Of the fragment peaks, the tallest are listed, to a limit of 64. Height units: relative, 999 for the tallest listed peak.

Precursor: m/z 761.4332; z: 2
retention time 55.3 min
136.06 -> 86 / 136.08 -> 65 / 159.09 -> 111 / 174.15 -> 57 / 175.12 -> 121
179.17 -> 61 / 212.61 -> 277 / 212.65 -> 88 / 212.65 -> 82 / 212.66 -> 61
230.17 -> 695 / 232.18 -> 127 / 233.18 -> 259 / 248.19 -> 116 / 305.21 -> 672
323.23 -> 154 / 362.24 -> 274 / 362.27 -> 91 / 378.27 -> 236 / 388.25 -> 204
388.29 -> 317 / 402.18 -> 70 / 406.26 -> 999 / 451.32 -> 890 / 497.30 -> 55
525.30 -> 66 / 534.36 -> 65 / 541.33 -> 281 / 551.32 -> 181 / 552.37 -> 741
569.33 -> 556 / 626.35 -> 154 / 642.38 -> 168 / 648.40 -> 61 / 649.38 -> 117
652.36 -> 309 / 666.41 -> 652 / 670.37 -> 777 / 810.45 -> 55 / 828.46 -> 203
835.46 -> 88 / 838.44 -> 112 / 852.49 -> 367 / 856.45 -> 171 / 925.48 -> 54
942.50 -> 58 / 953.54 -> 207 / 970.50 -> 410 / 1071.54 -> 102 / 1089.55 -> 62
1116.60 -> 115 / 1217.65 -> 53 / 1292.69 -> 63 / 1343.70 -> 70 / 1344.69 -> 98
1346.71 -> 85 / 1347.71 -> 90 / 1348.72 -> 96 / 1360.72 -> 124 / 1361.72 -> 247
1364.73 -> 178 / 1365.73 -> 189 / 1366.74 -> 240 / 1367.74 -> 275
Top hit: (+304.21)-TYTWNTK(+304.21) (very high, 99%)
Molecular formula: C58[13C]14H110N12[15N]4O19; Share of listed intensity explained: 62%; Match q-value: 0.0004; Protein: Pre-mRNA-processing factor 40 homolog A (Prpf40a, Q9R1C7); Location: 383-389; Neutral mass: 1520.852 Da; Order not fixed by the main ion series: none
Annotated peaks:
136.06 -> 86 [?] / 136.08 -> 65 [imm. Y] / 159.09 -> 111 [imm. W] / 174.15 -> 57 [?] / 175.12 -> 121 [?]
179.17 -> 61 [?] / 212.61 -> 277 [?] / 212.65 -> 88 [?] / 212.65 -> 82 [?] / 212.66 -> 61 [?]
230.17 -> 695 [?] / 232.18 -> 127 [?] / 233.18 -> 259 [?] / 248.19 -> 116 [?] / 305.21 -> 672 [cleaved tag]
323.23 -> 154 [?] / 362.24 -> 274 [?] / 362.27 -> 91 [?] / 378.27 -> 236 [a1] / 388.25 -> 204 [?]
388.29 -> 317 [?] / 402.18 -> 70 [int TWN] / 406.26 -> 999 [b1] / 451.32 -> 890 [y1] / 497.30 -> 55 [?]
525.30 -> 66 [?] / 534.36 -> 65 [y2-H2O] / 541.33 -> 281 [a2] / 551.32 -> 181 [b2-H2O] / 552.37 -> 741 [y2]
569.33 -> 556 [b2] / 626.35 -> 154 [?] / 642.38 -> 168 [a3] / 648.40 -> 61 [y3-H2O] / 649.38 -> 117 [y3-NH3]
652.36 -> 309 [b3-H2O] / 666.41 -> 652 [y3] / 670.37 -> 777 [b3] / 810.45 -> 55 [?] / 828.46 -> 203 [a4]
835.46 -> 88 [y4-NH3] / 838.44 -> 112 [b4-H2O] / 852.49 -> 367 [y4] / 856.45 -> 171 [b4] / 925.48 -> 54 [?]
942.50 -> 58 [a5] / 953.54 -> 207 [y5] / 970.50 -> 410 [b5] / 1071.54 -> 102 [b6] / 1089.55 -> 62 [?]
1116.60 -> 115 [y6] / 1217.65 -> 53 [?] / 1292.69 -> 63 [?] / 1343.70 -> 70 [?] / 1344.69 -> 98 [?]
1346.71 -> 85 [?] / 1347.71 -> 90 [?] / 1348.72 -> 96 [?] / 1360.72 -> 124 [?] / 1361.72 -> 247 [?]
1364.73 -> 178 [?] / 1365.73 -> 189 [?] / 1366.74 -> 240 [?] / 1367.74 -> 275 [?]

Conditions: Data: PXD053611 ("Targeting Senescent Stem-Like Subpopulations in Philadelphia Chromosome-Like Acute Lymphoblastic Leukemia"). Sample origin: Mus musculus. Recorded for this sample: run type: fraction series; material: leukemia cells from xenograft; health: CRLF2-rearranged Ph-like B-cell acute lymphoblastic leukemia; treatment: ruxolitinib in vivo; extract: TiO2 phosphopeptide enrichment; mixed channels: ruxolitinib 0, 3, 7, 28, 56 days in two xenograft models; fraction: 17. Proteolysis was carried out with trypsin. The mass spectrometer used was Q Exactive HF, with HCD as the fragmentation method.